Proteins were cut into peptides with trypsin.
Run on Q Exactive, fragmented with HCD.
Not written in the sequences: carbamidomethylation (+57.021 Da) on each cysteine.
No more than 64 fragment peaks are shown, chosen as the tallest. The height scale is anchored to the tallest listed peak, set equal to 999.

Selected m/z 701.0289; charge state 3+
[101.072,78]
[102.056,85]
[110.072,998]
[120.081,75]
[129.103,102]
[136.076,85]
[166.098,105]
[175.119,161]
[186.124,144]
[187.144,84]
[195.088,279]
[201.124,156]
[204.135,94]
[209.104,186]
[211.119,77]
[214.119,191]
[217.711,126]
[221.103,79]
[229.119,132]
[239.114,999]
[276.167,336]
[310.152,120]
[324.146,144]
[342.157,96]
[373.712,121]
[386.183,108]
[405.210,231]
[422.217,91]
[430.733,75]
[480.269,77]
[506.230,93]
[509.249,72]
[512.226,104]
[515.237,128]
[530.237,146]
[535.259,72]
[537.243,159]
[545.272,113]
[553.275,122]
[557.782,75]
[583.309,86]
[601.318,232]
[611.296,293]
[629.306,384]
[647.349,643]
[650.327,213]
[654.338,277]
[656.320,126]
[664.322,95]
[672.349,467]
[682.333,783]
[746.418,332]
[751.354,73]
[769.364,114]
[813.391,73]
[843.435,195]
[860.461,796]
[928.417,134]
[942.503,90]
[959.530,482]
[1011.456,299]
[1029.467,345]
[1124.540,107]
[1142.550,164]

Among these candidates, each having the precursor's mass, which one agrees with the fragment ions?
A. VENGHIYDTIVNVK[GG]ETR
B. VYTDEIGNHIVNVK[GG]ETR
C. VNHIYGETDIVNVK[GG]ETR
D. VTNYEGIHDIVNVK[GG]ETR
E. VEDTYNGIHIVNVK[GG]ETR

Answer: A

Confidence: very strong, 99%
Identified fragments: 175.119 y1 +R, 276.167 y2 +T, 405.210 y3 +E, 647.349 y4 +K[GG], 746.418 y5 +V, 373.712 y5++, 860.461 y6 +N, 430.733 y6++, 959.530 y7 +V, 480.269 y7++, 229.119 b2 +VE, 537.243 b5 +NGH, 650.327 b6 +I, 813.391 b7 +Y, 928.417 b8 +D, 1029.467 b9 +T, 515.237 b9++, 1142.550 b10 +I, 843.435 y6-NH3, 422.217 y6-NH3++, 942.503 y7-NH3, 1011.456 b9-H2O, 506.230 b9-H2O++, 1124.540 b10-H2O, 201.124 a2, 509.249 a5, 186.124 internal-VN-CO, 195.088 internal-GH, 214.119 internal-VN, 102.056 imm. E, 110.072 imm. H, 136.076 imm. Y